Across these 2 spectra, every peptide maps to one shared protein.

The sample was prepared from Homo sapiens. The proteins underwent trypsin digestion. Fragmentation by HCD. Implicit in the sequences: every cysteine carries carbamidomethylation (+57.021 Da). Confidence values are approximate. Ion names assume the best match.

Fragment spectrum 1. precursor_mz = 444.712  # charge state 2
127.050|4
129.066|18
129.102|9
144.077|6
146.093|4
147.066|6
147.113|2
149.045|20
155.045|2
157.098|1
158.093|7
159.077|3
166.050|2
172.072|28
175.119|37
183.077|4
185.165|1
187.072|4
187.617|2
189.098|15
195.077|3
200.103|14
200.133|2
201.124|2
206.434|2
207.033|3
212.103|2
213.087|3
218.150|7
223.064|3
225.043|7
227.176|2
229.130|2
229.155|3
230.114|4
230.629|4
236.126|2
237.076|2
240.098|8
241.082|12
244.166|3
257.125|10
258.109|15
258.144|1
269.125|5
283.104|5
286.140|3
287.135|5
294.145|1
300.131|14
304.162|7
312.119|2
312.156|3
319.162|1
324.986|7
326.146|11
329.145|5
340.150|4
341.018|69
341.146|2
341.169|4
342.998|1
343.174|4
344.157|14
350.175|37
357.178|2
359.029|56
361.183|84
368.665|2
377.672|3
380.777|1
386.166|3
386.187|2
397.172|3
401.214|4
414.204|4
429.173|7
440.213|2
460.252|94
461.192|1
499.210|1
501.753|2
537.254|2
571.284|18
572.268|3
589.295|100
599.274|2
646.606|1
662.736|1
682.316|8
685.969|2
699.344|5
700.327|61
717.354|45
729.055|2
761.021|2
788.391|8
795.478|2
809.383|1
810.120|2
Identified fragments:
175.119  y1
304.162  y2
361.183  y3
460.252  y4
230.629  y4(2+)
589.295  y5
717.354  y6
788.391  y7
172.072  b2
300.131  b3
429.173  b4
158.093  y1-NH3
287.135  y2-NH3
343.174  y3-H2O
344.157  y3-NH3
571.284  y5-H2O
572.268  y5-NH3
699.344  y6-H2O
700.327  y6-NH3
350.175  y6-H2O(2+)
386.187  y7-NH3(2+)
283.104  b3-NH3
144.077  a2
129.102  int VG-CO
157.098  int VG
159.077  int GE-CO
187.072  int GE
200.103  int AQ
230.114  int QE-CO
240.098  int QE-H2O
258.109  int QE
286.140  int EVG
329.145  int AQE
357.178  int QEV
Peptide candidates: {"[Carbamyl]-GAQEVGER": "high, 99%"}

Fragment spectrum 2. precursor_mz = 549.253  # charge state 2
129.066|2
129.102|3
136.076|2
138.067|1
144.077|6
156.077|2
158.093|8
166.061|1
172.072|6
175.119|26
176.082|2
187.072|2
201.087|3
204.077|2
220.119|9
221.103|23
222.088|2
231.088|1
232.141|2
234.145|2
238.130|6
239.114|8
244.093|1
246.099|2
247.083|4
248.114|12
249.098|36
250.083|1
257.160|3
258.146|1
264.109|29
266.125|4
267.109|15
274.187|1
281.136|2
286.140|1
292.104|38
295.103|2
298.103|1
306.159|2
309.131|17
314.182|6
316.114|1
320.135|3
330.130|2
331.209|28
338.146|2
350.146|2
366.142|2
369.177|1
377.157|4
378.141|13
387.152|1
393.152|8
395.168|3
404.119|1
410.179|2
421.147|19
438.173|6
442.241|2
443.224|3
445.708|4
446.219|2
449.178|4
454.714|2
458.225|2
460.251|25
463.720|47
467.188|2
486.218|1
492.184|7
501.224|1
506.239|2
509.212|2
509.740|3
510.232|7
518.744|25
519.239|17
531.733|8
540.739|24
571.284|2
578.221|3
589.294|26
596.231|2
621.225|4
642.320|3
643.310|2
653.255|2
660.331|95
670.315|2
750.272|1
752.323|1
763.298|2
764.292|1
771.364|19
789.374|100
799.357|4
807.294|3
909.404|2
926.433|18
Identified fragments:
175.119  y1
274.187  y2
331.209  y3
460.251  y4
589.294  y5
660.331  y6
789.374  y7
926.433  y8
463.720  y8(2+)
172.072  b1
309.131  b2
438.173  b3
509.212  b4
158.093  y1-NH3
257.160  y2-NH3
314.182  y3-NH3
442.241  y4-H2O
443.224  y4-NH3
571.284  y5-H2O
642.320  y6-H2O
643.310  y6-NH3
771.364  y7-H2O
909.404  y8-NH3
454.714  y8-H2O(2+)
292.104  b2-NH3
421.147  b3-NH3
492.184  b4-NH3
621.225  b5-NH3
750.272  b6-NH3
807.294  b7-NH3
144.077  a1
281.136  a2
410.179  a3
540.739  p-NH3(2+)
187.072  int EG
201.087  int EA
239.114  int HE-CO
249.098  int HE-H2O
267.109  int HE
286.140  int EGV
298.103  int EEG-H2O
316.114  int EEG
320.135  int HEA-H2O
330.130  int EAE
338.146  int HEA
387.152  int AEEG
467.188  int HEAE
Peptide candidates: {"[Carbamyl]-QHEAEEGVR": "high, 99%"}

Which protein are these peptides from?
Plectin (PLEC, Q15149).